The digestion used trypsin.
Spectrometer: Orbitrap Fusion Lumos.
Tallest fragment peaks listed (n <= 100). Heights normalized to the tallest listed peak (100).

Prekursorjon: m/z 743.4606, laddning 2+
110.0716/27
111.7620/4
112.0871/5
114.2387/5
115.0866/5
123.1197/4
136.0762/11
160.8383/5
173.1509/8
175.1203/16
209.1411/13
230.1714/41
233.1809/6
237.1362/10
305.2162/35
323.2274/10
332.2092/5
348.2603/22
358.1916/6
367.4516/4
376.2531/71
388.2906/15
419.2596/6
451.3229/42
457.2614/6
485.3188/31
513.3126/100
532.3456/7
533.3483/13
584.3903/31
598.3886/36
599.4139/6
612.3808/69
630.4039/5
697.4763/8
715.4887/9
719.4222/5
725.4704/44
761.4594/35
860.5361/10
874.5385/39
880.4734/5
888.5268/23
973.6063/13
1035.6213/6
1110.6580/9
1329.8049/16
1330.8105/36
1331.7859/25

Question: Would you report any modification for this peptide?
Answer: Yes, the peptide carries a TMTpro tag on the N-terminus and a TMTpro tag on K7.

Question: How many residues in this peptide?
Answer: Residues: 7.

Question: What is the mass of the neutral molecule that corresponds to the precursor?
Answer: The expression (m/z − 1.00728) × 2 evaluates to 1484.907 Da.

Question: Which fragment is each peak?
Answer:
451.3229: y1
598.3886: y2
761.4594: y3
874.5385: y4
973.6063: y5
1110.6580: y6
376.2531: b1
513.3126: b2
612.3808: b3
725.4704: b4
888.5268: b5
348.2603: a1
485.3188: a2
584.3903: a3
860.5361: a5
209.1411: internal-HV-CO
237.1362: internal-HV
110.0716: H immonium
136.0762: Y immonium
305.2162: cleaved tag

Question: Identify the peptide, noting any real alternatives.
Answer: [+304.2071]-AHVLYFK[+304.2071]
Probability correct: 0.99

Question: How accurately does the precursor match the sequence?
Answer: theoretical_mz=743.4573; error=+4.4 ppm.

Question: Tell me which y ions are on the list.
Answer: y1, y2, y3, y4, y5 and y6.

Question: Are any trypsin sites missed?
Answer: Count: 0.

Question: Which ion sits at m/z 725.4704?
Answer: Ion: b4. m/z: 725.4704. Corresponds to the first 4 residues (AHVL), charge 1+.